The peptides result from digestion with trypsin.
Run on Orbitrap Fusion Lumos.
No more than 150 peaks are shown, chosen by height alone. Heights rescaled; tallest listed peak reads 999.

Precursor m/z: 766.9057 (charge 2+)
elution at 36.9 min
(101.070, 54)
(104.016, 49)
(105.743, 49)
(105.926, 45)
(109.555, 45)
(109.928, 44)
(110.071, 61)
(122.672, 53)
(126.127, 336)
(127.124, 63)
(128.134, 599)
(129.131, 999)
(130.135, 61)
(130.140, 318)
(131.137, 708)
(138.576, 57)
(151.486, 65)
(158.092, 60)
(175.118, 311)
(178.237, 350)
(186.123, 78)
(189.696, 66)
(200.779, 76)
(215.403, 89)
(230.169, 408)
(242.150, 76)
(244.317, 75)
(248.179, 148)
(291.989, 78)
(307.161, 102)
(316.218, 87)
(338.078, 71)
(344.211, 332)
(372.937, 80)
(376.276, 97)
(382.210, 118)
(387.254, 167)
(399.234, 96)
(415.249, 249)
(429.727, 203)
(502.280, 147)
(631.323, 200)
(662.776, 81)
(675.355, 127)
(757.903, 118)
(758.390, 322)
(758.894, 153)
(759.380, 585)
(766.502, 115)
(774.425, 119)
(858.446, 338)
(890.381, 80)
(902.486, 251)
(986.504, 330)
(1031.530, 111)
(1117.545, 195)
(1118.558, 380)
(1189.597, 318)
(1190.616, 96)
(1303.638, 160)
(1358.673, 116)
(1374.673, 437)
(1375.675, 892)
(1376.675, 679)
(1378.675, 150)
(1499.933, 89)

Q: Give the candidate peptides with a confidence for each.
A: [TMT6plex]-NASEQVQMLQR (0.99)

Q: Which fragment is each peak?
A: {"175.118": "y1", "675.355": "y5", "774.425": "y6", "902.486": "y7", "1031.530": "y8", "1118.558": "y9", "1189.597": "y10", "344.211": "b1", "415.249": "b2", "502.280": "b3", "631.323": "b4", "759.380": "b5", "858.446": "b6", "986.504": "b7", "1117.545": "b8", "158.092": "y1-NH3", "399.234": "y3-NH3", "316.218": "a1", "387.254": "a2", "757.903": "precursor-H2O^2", "758.390": "precursor-NH3^2", "242.150": "int LQ", "101.070": "imm(Q)", "230.169": "tag ion", "126.127": "tag reporter", "127.124": "tag reporter", "128.134": "tag reporter", "129.131": "tag reporter", "130.135": "tag reporter", "130.140": "tag reporter", "131.137": "tag reporter", "758.894": "precursor-NH3^2 13C"}

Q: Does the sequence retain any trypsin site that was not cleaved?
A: It has none.

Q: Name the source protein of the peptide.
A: Carbohydrate kinase PfkB domain-containing protein (KHK, A0ABI7XFM4), residues 187 to 197.